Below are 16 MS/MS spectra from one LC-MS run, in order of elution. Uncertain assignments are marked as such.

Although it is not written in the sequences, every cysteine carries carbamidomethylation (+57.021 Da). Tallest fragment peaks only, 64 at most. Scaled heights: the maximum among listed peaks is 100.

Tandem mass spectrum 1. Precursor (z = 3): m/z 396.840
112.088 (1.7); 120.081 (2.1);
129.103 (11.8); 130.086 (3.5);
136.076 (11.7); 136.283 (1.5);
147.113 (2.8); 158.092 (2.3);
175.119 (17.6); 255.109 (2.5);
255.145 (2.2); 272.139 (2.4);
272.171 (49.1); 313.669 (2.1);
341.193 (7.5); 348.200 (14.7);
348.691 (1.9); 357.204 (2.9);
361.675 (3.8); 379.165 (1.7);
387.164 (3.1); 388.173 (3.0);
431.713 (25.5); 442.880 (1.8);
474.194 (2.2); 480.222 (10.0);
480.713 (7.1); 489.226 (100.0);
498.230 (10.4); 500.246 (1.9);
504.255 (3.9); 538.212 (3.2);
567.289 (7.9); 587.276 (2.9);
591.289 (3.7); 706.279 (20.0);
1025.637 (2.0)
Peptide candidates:
1) IDRDSYS(ph)PR [99%]
Chemical formula: C46H74N15O20P | Monoisotopic mass: 1187.4972 Da
Ions assigned: R-NH3 immonium 112.088, Y immonium 136.076, y1-NH3 158.092, y1 175.119, y2-NH3 255.145, y2 272.171, y3-H3PO4 341.193, int(DRD) 387.164, y7-H3PO4++ 431.713, int(DRDS) 474.194, y8-H3PO4++ 489.226, b4 500.246, y4-H3PO4 504.255, y8++ 538.212, b5 587.276, y5-H3PO4 591.289

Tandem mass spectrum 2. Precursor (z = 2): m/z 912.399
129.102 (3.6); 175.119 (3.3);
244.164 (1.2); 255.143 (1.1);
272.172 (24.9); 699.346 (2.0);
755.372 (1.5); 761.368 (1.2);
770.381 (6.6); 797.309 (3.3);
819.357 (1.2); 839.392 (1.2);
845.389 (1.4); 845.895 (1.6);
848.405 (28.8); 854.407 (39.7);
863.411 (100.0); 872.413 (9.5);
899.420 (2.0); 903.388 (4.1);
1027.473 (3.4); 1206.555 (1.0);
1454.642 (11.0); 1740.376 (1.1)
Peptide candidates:
1) ADREVQAEQPSSSS(ph)PR [70%]
2) ADREVQAEQPSS(ph)SSPR [5%]
3) ADREVQAEQPSSS(ph)SPR [5%]
4) ADREVQAEQPS(ph)SSSPR [5%]
Ions assigned, taking the likeliest candidate: y1 175.119, y2-NH3 255.143, y2 272.172, b6 699.346, b7 770.381, y7 797.309, y14++ 819.357, precursor-H3PO4++ 863.411, b8 899.420, precursor-H2O++ 903.388, b9 1027.473, b14-H3PO4 1454.642

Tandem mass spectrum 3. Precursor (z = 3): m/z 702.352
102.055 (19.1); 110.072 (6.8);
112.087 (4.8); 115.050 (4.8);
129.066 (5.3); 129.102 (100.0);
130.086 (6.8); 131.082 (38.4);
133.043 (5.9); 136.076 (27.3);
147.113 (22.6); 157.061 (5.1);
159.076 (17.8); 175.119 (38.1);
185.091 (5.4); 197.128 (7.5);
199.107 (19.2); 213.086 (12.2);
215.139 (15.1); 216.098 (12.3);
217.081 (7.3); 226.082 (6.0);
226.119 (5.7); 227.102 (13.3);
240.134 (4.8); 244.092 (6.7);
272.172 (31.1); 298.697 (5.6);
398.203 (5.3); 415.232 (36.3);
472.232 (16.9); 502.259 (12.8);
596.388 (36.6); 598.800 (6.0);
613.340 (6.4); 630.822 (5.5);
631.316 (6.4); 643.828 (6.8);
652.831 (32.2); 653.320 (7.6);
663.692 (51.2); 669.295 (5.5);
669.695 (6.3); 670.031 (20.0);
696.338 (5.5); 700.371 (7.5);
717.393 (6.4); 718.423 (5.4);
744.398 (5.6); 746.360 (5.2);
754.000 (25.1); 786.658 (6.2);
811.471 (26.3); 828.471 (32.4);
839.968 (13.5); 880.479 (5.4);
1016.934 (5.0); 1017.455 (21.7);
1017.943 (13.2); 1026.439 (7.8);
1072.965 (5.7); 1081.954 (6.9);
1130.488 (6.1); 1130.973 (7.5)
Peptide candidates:
1) NRVGVSSKPDSS(ph)PVLSPGNK [70%]
2) NRVGVSSKPDS(ph)SPVLSPGNK [15%]
Ions assigned, taking the likeliest candidate: R-NH3 immonium 112.087, y1-H2O 129.102, y1-NH3 130.086, y2++ 131.082, y1 147.113, y4-NH3 398.203, y4 415.232, y5 502.259, b12-H3PO4++ 598.800, b6 613.340, precursor-H3PO4+++ 669.695, precursor-H2O+++ 696.338, b7 700.371, y8 811.471, b8 828.471, y9-H3PO4 880.479

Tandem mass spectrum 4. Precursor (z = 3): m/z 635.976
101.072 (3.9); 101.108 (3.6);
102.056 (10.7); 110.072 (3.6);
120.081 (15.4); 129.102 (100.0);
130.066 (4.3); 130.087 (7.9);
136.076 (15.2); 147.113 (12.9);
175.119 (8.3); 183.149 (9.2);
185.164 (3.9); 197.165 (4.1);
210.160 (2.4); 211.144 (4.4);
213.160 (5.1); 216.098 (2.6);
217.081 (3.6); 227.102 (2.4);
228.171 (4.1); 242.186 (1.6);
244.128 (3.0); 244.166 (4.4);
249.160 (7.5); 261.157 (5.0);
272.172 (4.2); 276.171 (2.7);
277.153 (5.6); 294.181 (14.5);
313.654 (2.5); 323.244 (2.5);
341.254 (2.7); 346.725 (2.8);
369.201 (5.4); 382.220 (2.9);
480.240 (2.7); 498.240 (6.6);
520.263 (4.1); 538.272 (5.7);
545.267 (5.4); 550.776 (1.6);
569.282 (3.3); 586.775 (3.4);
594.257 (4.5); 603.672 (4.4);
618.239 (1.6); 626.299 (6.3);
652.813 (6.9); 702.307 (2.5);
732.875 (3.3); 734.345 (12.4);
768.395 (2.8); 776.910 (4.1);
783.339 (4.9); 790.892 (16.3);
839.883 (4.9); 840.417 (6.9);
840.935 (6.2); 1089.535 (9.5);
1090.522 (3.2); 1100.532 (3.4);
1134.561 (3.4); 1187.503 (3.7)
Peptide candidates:
1) KVIYSQPSARS(ph)EGEFK [55%]
2) KVIYSQPS(ph)ARSEGEFK [45%]
Ions assigned, taking the likeliest candidate: Q immonium 101.072, a1 101.108, E immonium 102.056, F immonium 120.081, y1-H2O 129.102, y1-NH3 130.087, Y immonium 136.076, y1 147.113, b2-H2O 210.160, b2-NH3 211.144, b2 228.171, y2-H2O 276.171, y2-NH3 277.153, y2 294.181, b3-H2O 323.244, b3 341.254, y4 480.240, y10-H3PO4++ 545.267, y10++ 594.257, y12-H3PO4++ 652.813, y13-H3PO4++ 734.345, y13++ 783.339, y14-H3PO4++ 790.892, y14++ 839.883, y15-H3PO4++ 840.417, y10-H3PO4 1089.535, y10 1187.503

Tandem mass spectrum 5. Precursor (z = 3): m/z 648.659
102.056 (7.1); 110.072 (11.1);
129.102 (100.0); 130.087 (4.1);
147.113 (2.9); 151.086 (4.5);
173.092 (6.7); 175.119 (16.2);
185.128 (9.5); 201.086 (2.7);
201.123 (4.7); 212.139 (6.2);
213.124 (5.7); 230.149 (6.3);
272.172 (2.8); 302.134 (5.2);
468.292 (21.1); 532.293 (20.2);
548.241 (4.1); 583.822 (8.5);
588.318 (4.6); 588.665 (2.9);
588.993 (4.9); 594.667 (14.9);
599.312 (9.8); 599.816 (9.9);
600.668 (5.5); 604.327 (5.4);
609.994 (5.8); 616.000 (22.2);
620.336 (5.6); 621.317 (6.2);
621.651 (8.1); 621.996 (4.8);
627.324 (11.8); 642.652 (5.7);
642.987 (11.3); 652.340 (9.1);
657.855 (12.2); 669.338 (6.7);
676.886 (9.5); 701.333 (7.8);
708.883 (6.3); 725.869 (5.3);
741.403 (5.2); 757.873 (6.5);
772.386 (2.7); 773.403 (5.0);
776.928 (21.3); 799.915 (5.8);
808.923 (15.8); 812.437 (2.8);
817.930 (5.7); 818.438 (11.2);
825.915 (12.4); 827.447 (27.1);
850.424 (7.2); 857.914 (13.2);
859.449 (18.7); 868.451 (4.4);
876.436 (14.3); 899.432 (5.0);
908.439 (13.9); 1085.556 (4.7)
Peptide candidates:
1) KTAEISSTALRSS(ph)PIM(ox)R [80%]
2) KTAEISSTALRS(ph)SPIM(ox)R [10%]
Ions assigned, taking the likeliest candidate: E immonium 102.056, y1 175.119, b2-H2O 212.139, b2-NH3 213.124, b2 230.149, int(TAE) 302.134, y4-CH4SO 468.292, y4 532.293, precursor-H3PO4+++ 616.000, precursor-CH4SO+++ 627.324, precursor-H2O+++ 642.652, precursor-NH3+++ 642.987, y12-H3PO4++ 652.340, b13-H3PO4++ 657.855, y12-CH4SO++ 669.338, y12++ 701.333, y13-H3PO4++ 708.883, y13++ 757.873, y14-H3PO4++ 773.403, y15-H3PO4++ 808.923, y15-CH4SO++ 825.915, y15++ 857.914, y16-H3PO4++ 859.449, y16-CH4SO++ 876.436, y16-H2O++ 899.432, y16++ 908.439

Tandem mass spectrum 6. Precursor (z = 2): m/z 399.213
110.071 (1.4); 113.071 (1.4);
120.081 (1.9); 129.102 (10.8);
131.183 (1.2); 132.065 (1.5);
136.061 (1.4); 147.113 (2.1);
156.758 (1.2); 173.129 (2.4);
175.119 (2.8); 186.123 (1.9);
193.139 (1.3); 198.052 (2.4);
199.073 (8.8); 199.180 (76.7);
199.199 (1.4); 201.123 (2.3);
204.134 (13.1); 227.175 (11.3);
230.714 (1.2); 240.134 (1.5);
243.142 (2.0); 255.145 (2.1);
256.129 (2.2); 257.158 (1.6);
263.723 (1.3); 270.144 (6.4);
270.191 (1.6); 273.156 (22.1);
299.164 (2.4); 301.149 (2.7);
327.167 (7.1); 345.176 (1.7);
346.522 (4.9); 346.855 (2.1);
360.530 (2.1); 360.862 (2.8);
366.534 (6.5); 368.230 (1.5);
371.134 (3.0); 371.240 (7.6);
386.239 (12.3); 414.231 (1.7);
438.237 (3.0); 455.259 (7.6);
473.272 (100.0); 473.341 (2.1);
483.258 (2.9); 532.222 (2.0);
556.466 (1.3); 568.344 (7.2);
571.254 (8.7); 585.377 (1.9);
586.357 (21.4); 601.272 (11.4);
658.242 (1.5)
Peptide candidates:
1) LLSIS(ph)GK [80%]
2) LLSLS(ph)GK [15%]
Ions assigned, taking the likeliest candidate: y1-H2O 129.102, y1 147.113, int(LS-CO) 173.129, y2-H2O 186.123, a2 199.180, int(LS) 201.123, y2 204.134, b2 227.175, y3-H3PO4 273.156, y3 371.134, y4-H3PO4 386.239, y5-H3PO4 473.272, y5 571.254, y6-H3PO4 586.357

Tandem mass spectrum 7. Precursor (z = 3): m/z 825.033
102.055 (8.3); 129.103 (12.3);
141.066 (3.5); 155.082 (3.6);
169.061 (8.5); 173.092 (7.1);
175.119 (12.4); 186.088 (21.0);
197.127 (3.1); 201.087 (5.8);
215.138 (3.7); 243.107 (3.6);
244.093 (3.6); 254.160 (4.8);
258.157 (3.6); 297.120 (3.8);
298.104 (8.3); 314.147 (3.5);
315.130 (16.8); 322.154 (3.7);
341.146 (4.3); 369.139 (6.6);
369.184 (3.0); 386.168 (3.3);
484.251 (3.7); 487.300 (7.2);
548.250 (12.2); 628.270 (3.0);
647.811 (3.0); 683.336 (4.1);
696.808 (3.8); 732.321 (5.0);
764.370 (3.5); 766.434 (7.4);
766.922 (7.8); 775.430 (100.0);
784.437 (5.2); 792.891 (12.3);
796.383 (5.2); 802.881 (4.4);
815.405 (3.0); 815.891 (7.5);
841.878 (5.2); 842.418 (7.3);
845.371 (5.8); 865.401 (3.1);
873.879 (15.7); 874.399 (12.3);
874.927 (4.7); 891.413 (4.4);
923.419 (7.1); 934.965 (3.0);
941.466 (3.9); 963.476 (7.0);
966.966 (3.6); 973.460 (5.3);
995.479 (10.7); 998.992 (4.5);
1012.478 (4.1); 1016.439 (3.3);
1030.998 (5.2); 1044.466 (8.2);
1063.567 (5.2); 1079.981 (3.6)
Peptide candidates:
1) ANEAGGQVGPEAPRPPETS(ph)PEM(ox)R [85%]
2) ANEAGGQVGPEAPRPPET(ph)SPEM(ox)R [10%]
Chemical formula: C98H158N31O40PS | Monoisotopic mass: 2472.0741 Da
Ions assigned, taking the likeliest candidate: E immonium 102.055, b2-NH3 169.061, y1 175.119, b2 186.088, int(GGQ) 243.107, y2-CH4SO 258.157, b3-H2O 297.120, b3-NH3 298.104, int(AGGQ) 314.147, b3 315.130, y2 322.154, b4-NH3 369.139, b4 386.168, y4-CH4SO 484.251, y4 548.250, b7 628.270, y11-H3PO4++ 647.811, y12-H3PO4++ 683.336, y11++ 696.808, y12++ 732.321, y14-H3PO4++ 796.383, y15-CH4SO++ 841.878, y14++ 845.371, y15++ 873.879, y16-CH4SO++ 891.413, y16++ 923.419, y18-H3PO4++ 966.966, y19-H3PO4++ 995.479, y20-H3PO4++ 1030.998, y19++ 1044.466, y20++ 1079.981

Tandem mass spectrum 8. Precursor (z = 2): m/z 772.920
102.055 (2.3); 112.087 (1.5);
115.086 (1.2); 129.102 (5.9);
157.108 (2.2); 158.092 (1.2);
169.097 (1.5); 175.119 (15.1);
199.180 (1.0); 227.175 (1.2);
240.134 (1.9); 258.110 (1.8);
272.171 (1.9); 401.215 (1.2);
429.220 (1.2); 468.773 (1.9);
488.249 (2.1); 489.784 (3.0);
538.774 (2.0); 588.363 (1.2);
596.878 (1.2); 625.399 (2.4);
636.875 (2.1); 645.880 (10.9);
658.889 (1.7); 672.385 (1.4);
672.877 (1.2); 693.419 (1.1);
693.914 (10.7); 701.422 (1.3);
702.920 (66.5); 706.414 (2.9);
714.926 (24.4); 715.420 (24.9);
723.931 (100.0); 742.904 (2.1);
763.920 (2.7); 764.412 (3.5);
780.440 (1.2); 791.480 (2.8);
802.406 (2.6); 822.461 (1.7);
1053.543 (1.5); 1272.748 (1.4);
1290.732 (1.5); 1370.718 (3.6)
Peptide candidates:
1) LLLERPS(ph)PIRDR [90%]
Chemical formula: C64H114N21O21P | Monoisotopic mass: 1543.8236 Da
Ions assigned: E immonium 102.055, R-NH3 immonium 112.087, y1-H2O 157.108, y1-NH3 158.092, y1 175.119, a2 199.180, b2 227.175, y3-NH3 429.220, y8-H3PO4++ 489.784, y8++ 538.774, b5 625.399, b11-H3PO4++ 636.875, precursor-H3PO4++ 723.931, precursor-H2O++ 763.920, precursor-NH3++ 764.412, b7-H3PO4 791.480, y7-H3PO4 822.461, b11-H3PO4 1272.748, b11 1370.718

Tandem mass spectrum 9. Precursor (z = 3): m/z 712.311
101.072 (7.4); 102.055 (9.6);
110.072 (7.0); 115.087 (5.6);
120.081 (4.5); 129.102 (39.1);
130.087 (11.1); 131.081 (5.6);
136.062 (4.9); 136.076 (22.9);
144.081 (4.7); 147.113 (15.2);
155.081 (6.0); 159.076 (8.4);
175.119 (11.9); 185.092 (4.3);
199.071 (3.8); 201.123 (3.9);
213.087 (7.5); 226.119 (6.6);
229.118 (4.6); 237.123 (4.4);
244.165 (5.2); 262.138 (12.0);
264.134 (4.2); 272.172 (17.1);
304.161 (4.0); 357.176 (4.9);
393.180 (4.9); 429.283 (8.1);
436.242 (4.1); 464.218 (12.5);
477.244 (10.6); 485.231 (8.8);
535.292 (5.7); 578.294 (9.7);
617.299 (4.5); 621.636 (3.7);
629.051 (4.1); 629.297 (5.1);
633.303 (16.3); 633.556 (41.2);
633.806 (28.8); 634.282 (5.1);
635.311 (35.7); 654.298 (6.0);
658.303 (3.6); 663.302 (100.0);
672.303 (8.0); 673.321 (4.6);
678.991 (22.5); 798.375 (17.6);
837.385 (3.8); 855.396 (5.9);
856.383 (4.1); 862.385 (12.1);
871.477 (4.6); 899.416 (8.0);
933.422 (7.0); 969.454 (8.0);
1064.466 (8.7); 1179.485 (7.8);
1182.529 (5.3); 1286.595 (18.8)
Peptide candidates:
1) ASES(ph)SKPWPDATYGTGSASR [45%]
2) ASESS(ph)KPWPDATYGTGSASR [40%]
Ions assigned, taking the likeliest candidate: E immonium 102.055, a2 131.081, Y immonium 136.076, b2 159.076, y1 175.119, int(ATYG) 393.180, y5 477.244, y6 578.294, y7-H2O 617.299, y7 635.311, y8 798.375, b8-H3PO4 855.396, y9 899.416, y12 1182.529

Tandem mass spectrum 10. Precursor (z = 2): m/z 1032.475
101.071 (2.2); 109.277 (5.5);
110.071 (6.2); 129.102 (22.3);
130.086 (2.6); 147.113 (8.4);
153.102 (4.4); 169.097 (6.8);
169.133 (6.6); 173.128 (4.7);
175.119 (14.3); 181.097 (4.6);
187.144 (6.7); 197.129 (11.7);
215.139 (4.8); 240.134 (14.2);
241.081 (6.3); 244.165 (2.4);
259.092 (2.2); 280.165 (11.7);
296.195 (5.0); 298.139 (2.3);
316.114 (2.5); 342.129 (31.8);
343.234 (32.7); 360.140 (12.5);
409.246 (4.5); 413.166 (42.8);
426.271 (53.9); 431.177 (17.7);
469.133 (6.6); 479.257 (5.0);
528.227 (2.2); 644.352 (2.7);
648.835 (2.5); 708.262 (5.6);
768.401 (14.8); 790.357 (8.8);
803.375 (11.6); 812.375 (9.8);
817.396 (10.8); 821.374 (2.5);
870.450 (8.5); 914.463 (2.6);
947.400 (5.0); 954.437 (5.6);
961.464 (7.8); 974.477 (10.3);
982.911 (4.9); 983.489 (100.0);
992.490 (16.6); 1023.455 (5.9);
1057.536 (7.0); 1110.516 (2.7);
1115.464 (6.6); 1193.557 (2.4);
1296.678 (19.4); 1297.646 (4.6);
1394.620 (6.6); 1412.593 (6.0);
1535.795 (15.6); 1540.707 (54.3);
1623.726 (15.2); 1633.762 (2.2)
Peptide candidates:
1) S(ph)ETAPAAPAAPAPAEKT(ph)PVK [90%]
Chemical formula: C84H140N22O34P2 | Monoisotopic mass: 2062.9378 Da
Ions assigned: y1-H2O 129.102, y1-NH3 130.086, y1 147.113, int(AP) 169.097, int(PV-CO) 169.133, int(PV) 197.129, int(APA) 240.134, int(PAE) 298.139, y3 343.234, y4-H3PO4 426.271, b4 469.133, b7 708.262, b17-H3PO4++ 812.375, b10 947.400, precursor-H3PO4++ 983.489, b12 1115.464, b15 1412.593, b16 1540.707, b17-H3PO4 1623.726

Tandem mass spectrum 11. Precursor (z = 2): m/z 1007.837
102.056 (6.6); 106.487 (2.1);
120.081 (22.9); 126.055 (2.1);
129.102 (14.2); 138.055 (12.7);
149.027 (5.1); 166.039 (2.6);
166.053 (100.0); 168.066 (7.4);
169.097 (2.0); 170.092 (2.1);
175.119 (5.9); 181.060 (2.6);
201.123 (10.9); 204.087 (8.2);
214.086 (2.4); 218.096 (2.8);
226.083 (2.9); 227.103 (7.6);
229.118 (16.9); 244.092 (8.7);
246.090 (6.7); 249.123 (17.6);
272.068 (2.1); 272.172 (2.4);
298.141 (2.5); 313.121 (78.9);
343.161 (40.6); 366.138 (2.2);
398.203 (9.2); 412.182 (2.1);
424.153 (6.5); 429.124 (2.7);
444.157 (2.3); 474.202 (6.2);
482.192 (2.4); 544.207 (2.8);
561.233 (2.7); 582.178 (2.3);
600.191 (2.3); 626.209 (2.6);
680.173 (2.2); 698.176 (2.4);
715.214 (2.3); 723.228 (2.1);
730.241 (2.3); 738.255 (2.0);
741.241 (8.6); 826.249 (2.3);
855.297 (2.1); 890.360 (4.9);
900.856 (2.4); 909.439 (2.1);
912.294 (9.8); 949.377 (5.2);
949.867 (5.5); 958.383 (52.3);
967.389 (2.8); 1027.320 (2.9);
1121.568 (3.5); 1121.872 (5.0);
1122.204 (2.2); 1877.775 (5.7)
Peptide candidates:
1) VENMSSNQDGNDS(ph)DEFM(ox) [99%]
Chemical formula: C74H112N21O39PS2 | Monoisotopic mass: 2013.6605 Da
Ions assigned: E immonium 102.056, F immonium 120.081, y1 166.053, a2 201.123, int(NM-CO) 218.096, int(EN-H2O) 226.083, b2 229.118, int(EN) 244.092, int(NM) 246.090, y2-CH4SO 249.123, y2 313.121, b3 343.161, y3-H2O 424.153, b4 474.202, b5-NH3 544.207, b5 561.233, y5-H3PO4 626.209, y6-H3PO4 741.241, b8 890.360

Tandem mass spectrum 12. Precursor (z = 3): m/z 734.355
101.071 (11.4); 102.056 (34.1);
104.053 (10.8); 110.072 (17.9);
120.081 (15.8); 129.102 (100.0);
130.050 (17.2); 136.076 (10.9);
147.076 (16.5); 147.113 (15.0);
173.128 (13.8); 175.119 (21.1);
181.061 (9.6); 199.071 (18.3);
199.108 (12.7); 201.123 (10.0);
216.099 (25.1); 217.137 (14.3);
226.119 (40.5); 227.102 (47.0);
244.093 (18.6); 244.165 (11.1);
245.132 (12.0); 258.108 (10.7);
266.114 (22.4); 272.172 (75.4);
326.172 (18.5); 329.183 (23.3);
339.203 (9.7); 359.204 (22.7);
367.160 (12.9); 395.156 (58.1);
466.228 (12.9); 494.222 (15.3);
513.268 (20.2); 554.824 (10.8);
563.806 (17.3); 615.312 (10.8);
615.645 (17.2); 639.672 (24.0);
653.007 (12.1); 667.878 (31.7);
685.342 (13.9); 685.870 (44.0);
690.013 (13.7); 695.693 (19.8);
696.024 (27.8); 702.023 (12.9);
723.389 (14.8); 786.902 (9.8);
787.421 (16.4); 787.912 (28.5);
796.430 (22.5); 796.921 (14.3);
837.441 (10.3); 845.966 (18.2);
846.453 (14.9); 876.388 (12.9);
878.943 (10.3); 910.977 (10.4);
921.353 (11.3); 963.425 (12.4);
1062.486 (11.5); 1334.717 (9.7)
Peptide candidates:
1) KMPQLTASAIVS(ph)PHGDESPR [60%]
2) KMPQLTASAIVSPHGDES(ph)PR [30%]
Ions assigned, taking the likeliest candidate: Q immonium 101.071, E immonium 102.056, M immonium 104.053, H immonium 110.072, y1 175.119, y2 272.172, y3 359.204, y8-H2O 876.388, y9-H3PO4 963.425, y10-H3PO4 1062.486

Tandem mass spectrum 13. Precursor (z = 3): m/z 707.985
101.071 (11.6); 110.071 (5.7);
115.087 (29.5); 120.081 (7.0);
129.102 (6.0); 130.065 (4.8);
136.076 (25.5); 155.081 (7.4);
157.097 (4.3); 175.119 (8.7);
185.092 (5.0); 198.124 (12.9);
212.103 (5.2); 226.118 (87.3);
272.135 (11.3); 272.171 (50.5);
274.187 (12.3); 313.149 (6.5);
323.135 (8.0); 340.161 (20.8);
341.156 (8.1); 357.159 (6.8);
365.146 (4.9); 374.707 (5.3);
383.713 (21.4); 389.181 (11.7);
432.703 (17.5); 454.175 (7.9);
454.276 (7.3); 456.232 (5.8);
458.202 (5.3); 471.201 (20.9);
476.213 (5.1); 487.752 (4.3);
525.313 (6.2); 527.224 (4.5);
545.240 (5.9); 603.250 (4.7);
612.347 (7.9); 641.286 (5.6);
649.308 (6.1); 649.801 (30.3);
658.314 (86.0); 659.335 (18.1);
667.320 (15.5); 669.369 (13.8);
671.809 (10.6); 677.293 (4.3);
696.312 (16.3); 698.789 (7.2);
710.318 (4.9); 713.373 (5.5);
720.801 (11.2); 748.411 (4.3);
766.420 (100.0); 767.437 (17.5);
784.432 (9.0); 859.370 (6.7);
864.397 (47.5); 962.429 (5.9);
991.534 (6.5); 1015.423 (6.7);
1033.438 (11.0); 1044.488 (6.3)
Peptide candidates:
1) NPQMPQYSSPQPGSALS(ph)PR [99%]
Chemical formula: C87H137N26O32PS | Monoisotopic mass: 2120.9351 Da
Ions assigned: Q immonium 101.071, Y immonium 136.076, int(PG) 155.081, int(SP-CO) 157.097, y1 175.119, int(SP) 185.092, int(PQ-CO) 198.124, b2 212.103, int(PQ) 226.118, y2 272.171, int(SPQ) 313.149, b3-NH3 323.135, b3 340.161, int(PQM) 357.159, y8-H3PO4++ 383.713, int(PQY) 389.181, y8++ 432.703, b4-NH3 454.175, y4-H3PO4 454.276, b4 471.201, int(PQYS) 476.213, y5-H3PO4 525.313, y6-H3PO4 612.347, y7-H3PO4 669.369, b6 696.312, y6 710.318, y8-H3PO4 766.420, b7 859.370, y8 864.397, y10-H3PO4 991.534, b9-H2O 1015.423, b9 1033.438

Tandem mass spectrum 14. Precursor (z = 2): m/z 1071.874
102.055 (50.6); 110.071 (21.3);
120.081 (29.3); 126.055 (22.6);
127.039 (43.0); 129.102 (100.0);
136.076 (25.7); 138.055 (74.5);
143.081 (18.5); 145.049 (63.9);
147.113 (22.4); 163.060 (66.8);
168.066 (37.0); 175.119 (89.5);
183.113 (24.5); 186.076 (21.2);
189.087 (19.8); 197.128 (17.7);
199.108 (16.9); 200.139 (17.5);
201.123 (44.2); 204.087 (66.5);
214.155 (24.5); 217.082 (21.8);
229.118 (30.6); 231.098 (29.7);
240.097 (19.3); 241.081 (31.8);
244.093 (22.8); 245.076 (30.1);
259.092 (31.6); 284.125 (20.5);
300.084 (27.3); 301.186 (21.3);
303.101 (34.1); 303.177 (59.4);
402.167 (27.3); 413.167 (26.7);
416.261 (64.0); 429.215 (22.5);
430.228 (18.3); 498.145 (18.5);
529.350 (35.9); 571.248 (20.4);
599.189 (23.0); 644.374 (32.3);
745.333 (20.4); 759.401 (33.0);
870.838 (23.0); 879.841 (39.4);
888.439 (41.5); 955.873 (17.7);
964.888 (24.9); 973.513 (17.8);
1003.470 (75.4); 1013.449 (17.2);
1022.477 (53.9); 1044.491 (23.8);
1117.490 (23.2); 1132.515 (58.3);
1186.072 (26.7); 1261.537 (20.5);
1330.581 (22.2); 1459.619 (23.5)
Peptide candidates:
1) TSS(ph)DDES(ph)EEDEDDLLQR [90%]
2) TS(ph)SDDES(ph)EEDEDDLLQR [10%]
Chemical formula: C76H121N21O47P2 | Monoisotopic mass: 2141.7199 Da
Ions assigned, taking the likeliest candidate: E immonium 102.055, y1 175.119, b2 189.087, y2 303.177, y3 416.261, y4 529.350, y5 644.374, y6 759.401, y7 888.439, y8 1003.470, y9 1132.515, y11-H3PO4 1330.581, y12-H3PO4 1459.619

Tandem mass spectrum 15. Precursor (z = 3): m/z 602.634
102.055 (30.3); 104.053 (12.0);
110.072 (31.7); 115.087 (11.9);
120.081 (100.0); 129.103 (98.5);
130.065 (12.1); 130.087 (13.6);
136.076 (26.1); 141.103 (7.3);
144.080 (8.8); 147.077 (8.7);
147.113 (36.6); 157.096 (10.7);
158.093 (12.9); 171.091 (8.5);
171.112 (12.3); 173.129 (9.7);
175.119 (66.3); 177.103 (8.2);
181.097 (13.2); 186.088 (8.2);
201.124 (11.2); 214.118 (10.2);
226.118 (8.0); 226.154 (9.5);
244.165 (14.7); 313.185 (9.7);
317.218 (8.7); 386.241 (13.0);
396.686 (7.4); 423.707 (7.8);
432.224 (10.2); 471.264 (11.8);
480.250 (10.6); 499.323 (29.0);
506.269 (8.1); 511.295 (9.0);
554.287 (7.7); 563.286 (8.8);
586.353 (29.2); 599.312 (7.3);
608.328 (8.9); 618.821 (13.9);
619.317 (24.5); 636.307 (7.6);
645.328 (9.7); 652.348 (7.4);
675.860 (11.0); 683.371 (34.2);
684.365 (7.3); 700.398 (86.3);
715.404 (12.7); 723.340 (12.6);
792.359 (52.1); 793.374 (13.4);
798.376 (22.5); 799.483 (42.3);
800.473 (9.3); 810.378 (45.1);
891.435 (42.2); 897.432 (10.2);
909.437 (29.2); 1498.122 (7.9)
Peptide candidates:
1) SSPHGSLGSVVNSLS(ph)GLK [95%]
Chemical formula: C73H125N22O29P | Monoisotopic mass: 1804.8720 Da
Ions assigned: H immonium 110.072, y1-H2O 129.103, y1-NH3 130.087, a2 147.077, y1 147.113, int(LG) 171.112, int(SL-CO) 173.129, int(SL) 201.124, int(VN) 214.118, int(VVN) 313.185, y3 317.218, y4-H3PO4 386.241, b9-H2O++ 396.686, y5-H3PO4 499.323, y6-H3PO4 586.353, y12-NH3++ 618.821, y7-H3PO4 700.398, b8 723.340, b9-H2O 792.359, y7 798.376, b9 810.378, b10-H2O 891.435, b10 909.437

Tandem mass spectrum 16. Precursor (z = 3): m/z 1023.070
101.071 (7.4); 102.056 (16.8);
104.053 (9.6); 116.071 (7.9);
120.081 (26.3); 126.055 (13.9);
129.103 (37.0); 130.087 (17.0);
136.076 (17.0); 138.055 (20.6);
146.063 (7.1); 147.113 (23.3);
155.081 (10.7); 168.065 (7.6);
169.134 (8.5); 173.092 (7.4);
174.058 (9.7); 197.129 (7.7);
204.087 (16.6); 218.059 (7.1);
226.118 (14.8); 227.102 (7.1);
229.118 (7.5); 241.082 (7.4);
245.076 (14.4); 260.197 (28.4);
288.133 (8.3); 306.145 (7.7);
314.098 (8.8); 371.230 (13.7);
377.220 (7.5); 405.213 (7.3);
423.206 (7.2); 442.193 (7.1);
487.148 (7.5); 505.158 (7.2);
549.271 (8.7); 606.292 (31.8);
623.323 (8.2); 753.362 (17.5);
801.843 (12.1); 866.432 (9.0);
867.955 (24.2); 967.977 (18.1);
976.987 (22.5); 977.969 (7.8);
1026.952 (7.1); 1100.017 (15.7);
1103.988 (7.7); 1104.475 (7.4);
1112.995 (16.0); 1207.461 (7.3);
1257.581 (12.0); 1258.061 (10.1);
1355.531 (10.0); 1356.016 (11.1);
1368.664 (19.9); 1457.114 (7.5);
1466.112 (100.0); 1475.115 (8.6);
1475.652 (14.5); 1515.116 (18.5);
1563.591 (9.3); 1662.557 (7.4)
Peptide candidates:
1) MEDS(ph)MDMDMS(ph)PLRPQNYLFGCELK [90%]
Chemical formula: C122H193N31O47P2S5 | Monoisotopic mass: 3066.1744 Da
Ions assigned: Q immonium 101.071, E immonium 102.056, M immonium 104.053, F immonium 120.081, y1-H2O 129.103, y1-NH3 130.087, Y immonium 136.076, y1 147.113, y2 260.197, y3-H2O 371.230, y4 549.271, y5 606.292, y6 753.362, y14++ 867.955, y16-H3PO4++ 967.977, y11 1368.664

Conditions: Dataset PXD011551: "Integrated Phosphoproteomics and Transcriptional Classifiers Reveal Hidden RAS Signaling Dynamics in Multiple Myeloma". Sample origin: Homo sapiens. Recorded for this sample: health: multiple myeloma; strain: MM.1S; extract: phosphopeptide enrichment (Fe3+-IMAC). Protease: trypsin. Data were collected with HCD fragmentation on Q Exactive Plus.